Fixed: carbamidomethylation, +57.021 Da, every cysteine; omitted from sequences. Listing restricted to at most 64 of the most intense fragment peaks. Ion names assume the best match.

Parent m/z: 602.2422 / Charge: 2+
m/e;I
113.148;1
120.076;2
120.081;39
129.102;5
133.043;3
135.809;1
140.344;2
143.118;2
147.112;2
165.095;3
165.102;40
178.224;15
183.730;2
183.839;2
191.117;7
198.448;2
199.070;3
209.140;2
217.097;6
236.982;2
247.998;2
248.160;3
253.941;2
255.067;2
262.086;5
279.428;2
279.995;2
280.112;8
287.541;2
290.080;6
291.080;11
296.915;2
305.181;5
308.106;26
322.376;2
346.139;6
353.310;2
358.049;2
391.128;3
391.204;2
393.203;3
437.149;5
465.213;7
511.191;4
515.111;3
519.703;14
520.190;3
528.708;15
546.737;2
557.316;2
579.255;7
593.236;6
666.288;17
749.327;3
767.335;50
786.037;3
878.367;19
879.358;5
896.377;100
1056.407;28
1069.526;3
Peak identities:
147.112 y1 +K
248.160 y2 +T
305.181 y3 +G
465.213 y4 +C
579.255 y5 +N
666.288 y6 +S
767.335 y7 +T
896.377 y8 +E
1056.407 y9 +C
528.708 y9(2+)
308.106 b2 +FC
437.149 b3 +E
129.102 y1-18
749.327 y7-18
878.367 y8-18
879.358 y8-17
519.703 y9-18(2+)
520.190 b4-18
280.112 a2
593.236 p-18(2+)
262.086 int. CE-28
290.080 int. CE
391.128 int. CET
120.081 immonium F
133.043 immonium C(cam)
Likeliest peptide: FCETSNCGTK (0.99)
Modified residues: only the fixed ones; Theoretical neutral mass: 1202.4696 Da; Precursor mass error: +0.2 ppm; Intensity explained: 72%

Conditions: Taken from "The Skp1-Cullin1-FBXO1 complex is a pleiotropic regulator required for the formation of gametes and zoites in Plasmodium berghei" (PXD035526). Origin (species): Plasmodium berghei anka. The sample: strain: ANKA; extract: anti-HA co-immunoprecipitation.